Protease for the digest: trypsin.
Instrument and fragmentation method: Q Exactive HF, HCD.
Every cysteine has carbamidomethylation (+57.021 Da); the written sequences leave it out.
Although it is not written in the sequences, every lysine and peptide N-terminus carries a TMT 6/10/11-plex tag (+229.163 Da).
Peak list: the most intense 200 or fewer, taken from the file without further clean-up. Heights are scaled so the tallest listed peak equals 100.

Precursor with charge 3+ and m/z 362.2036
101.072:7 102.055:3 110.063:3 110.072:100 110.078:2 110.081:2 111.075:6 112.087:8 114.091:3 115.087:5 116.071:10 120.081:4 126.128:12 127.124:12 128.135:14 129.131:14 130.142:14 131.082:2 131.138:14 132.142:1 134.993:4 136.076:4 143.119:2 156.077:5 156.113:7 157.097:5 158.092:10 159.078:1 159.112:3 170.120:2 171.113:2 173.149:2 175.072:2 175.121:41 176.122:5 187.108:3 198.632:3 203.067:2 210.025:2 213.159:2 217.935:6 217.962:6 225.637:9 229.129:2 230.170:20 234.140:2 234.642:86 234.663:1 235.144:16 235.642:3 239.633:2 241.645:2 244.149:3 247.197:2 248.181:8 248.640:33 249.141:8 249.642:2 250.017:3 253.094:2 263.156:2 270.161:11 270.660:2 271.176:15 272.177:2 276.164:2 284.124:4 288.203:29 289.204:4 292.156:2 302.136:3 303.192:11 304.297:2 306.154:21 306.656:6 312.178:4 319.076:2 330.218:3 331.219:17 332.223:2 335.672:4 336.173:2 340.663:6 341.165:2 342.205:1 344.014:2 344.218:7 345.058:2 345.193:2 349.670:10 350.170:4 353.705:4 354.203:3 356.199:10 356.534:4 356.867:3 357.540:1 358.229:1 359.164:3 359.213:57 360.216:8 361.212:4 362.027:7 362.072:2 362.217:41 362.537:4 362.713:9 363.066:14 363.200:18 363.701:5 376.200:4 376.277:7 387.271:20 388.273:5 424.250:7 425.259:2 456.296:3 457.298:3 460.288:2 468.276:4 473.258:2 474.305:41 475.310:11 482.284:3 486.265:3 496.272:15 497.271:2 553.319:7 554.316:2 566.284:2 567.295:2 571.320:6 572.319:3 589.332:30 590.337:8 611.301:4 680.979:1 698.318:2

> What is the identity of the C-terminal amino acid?
Arginine, i.e. R.

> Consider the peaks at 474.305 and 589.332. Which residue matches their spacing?
The distance between the peaks is 115.027, which fits the residue mass of aspartate (D), 115.027.

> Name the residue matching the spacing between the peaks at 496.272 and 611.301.
Measured gap 115.029 versus residue mass 115.027: a match to aspartate (D).

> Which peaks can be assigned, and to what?
102.055 is E immonium | 110.072 is H immonium | 111.075 is H immonium isotope | 112.087 is R-NH3 immonium | 126.128 is tag reporter | 127.124 is tag reporter | 128.135 is tag reporter | 129.131 is tag reporter | 130.142 is tag reporter | 131.138 is tag reporter | 132.142 is tag reporter isotope | 158.092 is y1-NH3 | 159.112 is int. SV-CO | 175.072 is int. DS-CO | 175.121 is y1 | 187.108 is int. SV | 203.067 is int. DS | 213.159 is int. VL | 230.170 is whole tag | 239.633 is b2-H2O^2 | 248.640 is b2^2 | 249.141 is b2^2 isotope | 249.642 is b2^2 2nd isotope | 253.094 is int. HD | 271.176 is y2-NH3 | 272.177 is y2-NH3 isotope | 284.124 is int. DSV-H2O | 288.203 is y2 | 289.204 is y2 isotope | 302.136 is int. DSV | 306.154 is b3^2 | 306.656 is b3^2 isotope | 331.219 is a1 | 332.223 is a1 isotope | 340.663 is b4-H2O^2 | 341.165 is b4-H2O^2 isotope | 349.670 is b4^2 | 350.170 is b4^2 isotope | 356.199 is parent-H2O^3 | 356.534 is parent-H2O^3 isotope | 356.867 is parent-H2O^3 2nd isotope | 359.213 is b1 | 360.216 is b1 isotope | 387.271 is y3 | 388.273 is y3 isotope | 456.296 is y4-H2O | 468.276 is a2 | 474.305 is y4 | 475.310 is y4 isotope | 496.272 is b2 | 497.271 is b2 isotope | 571.320 is y5-H2O | 572.319 is y5-H2O isotope | 589.332 is y5 | 590.337 is y5 isotope | 611.301 is b3

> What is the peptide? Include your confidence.
EHDSVLR
Conf.: 0.99

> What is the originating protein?
Aspartate aminotransferase, cytoplasmic (Got1, P13221), residues 277 to 283.

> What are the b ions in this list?
b1, b2, b3 and b4.

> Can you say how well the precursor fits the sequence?
Using the theoretical m/z of 362.2031, one obtains an error of +1.3 ppm.